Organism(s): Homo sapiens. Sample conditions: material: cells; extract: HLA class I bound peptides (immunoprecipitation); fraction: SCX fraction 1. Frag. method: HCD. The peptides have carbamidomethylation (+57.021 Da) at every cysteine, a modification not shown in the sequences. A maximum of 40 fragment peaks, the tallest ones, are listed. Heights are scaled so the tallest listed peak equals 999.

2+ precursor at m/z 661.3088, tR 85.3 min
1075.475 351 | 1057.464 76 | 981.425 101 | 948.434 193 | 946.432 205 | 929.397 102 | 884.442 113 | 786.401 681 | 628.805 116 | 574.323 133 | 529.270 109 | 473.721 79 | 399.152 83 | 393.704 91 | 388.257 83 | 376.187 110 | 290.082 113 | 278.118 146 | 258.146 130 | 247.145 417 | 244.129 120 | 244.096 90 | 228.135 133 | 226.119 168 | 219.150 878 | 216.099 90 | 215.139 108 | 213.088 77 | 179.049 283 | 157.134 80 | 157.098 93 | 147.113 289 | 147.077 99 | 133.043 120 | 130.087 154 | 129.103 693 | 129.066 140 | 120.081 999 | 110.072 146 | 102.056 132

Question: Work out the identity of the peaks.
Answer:
m/z 147.113: y1+
m/z 388.257: y3+
m/z 574.323: y5+
m/z 786.401: y7+
m/z 393.704: y7++
m/z 946.432: y8+
m/z 473.721: y8++
m/z 1075.475: y9+
m/z 247.145: b2+
m/z 376.187: b3+
m/z 129.103: y1-H2O+
m/z 130.087: y1-NH3+
m/z 258.146: y2-NH3+
m/z 929.397: y8-NH3+
m/z 1057.464: y9-H2O+
m/z 219.150: a2+
m/z 213.088: internal PD
m/z 290.082: internal Q[Deamidated]C
m/z 399.152: internal PDGE
m/z 102.056: imm. E
m/z 120.081: imm. F
m/z 133.043: imm. C(cam)

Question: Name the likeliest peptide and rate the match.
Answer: FVQ[Deamidated]CPDGELQK, 99%

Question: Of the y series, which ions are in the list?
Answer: y1, y3, y5, y7, y8 and y9.

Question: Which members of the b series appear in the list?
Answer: b2 and b3.

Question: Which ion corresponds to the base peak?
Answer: Assignment for m/z 120.081: imm. F, i.e. the immonium ion of phenylalanine.